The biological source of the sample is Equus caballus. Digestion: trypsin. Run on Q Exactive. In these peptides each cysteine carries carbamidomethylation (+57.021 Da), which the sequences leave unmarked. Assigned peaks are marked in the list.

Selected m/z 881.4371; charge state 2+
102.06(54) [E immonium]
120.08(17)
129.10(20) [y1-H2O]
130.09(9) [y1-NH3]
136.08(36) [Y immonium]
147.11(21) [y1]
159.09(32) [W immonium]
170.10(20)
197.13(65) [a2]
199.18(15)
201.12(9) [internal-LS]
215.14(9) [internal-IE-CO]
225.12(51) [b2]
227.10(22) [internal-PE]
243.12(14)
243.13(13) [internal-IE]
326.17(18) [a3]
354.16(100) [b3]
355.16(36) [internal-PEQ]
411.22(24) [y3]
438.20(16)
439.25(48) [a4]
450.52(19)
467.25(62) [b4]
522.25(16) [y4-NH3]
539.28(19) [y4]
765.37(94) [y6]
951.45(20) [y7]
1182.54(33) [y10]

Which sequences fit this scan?
1) [Gln->pyro-Glu]-QIEILSGSWPEQTYK: 99%

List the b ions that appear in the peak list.
b2, b3 and b4.